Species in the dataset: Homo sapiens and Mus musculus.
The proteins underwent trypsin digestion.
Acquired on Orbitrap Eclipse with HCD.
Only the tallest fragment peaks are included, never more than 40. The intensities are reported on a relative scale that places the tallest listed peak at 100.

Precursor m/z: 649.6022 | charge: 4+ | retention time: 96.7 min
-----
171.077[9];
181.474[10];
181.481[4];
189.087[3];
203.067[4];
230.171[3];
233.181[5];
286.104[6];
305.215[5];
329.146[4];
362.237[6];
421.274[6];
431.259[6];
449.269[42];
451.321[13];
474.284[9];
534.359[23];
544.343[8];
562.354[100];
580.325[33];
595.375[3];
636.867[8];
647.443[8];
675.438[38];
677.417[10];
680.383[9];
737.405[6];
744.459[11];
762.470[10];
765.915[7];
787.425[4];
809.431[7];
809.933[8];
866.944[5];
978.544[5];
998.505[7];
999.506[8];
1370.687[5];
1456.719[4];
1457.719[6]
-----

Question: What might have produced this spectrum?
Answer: [TMTpro]-GSLISTDSGNSLPDRNPEK[TMTpro]
Match confidence: secure
Also possible: none

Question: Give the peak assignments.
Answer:
m/z 171.077: internal ST-H2O
m/z 189.087: internal ST
m/z 203.067: internal DS
m/z 305.215: intact tag
m/z 362.237: b1
m/z 421.274: a2
m/z 431.259: b2-H2O
m/z 449.269: b2
m/z 451.321: y1
m/z 474.284: y5++
m/z 534.359: a3
m/z 544.343: b3-H2O
m/z 562.354: b3
m/z 580.325: y7++
m/z 636.867: y8++
m/z 647.443: a4
m/z 675.438: b4
m/z 677.417: y3
m/z 680.383: y9++
m/z 737.405: y10++
m/z 744.459: b5-H2O
m/z 762.470: b5
m/z 765.915: y11++
m/z 809.431: y12++
m/z 809.933: y12++ iso1
m/z 866.944: y13++
m/z 978.544: b7

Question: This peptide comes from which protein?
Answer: Dedicator of cytokinesis protein 9 (Dock9, Q8BIK4, Mus musculus), residues 1263 to 1281.

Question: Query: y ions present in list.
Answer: y1, y3, y5, y7, y8, y9, y10, y11, y12 and y13.

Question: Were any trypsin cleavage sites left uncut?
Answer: 1 left uncut: after R15.